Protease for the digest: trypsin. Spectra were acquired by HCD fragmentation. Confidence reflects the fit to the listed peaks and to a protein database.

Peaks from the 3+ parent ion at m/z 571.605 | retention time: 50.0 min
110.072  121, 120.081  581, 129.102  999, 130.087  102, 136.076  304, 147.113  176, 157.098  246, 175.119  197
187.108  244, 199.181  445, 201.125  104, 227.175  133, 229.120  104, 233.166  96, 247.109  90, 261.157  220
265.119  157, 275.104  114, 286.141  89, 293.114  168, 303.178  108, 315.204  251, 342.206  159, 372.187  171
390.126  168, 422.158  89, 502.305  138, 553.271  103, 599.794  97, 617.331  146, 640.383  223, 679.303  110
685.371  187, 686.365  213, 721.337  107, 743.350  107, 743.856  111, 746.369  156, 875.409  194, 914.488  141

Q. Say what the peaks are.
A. 147.113 y1+, 261.157 y2+, 502.305 y4+, 617.331 y5+, 746.369 y6+, 875.409 y7+, 157.098 b2+, 286.141 b3+, 130.087 y1-NH3+, 372.187 y3-NH3+, 129.102 a2+, 201.125 int(VE-CO), 229.120 int(VE), 265.119 int(EY-CO), 275.104 int(EY-H2O), 293.114 int(EY), 422.158 int(EYE), 553.271 int(YEFI), 120.081 immonium F, 136.076 immonium Y

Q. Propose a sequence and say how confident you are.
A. GVEYEFIEEDLQNK
Certainty: 99%

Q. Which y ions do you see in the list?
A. y1, y2, y4, y5, y6 and y7.

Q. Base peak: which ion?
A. m/z 129.102 is assigned as a2+, that is, the first 2 residues (GV), charge 1+, minus CO.

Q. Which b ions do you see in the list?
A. b2 and b3.

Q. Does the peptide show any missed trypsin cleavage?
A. Zero.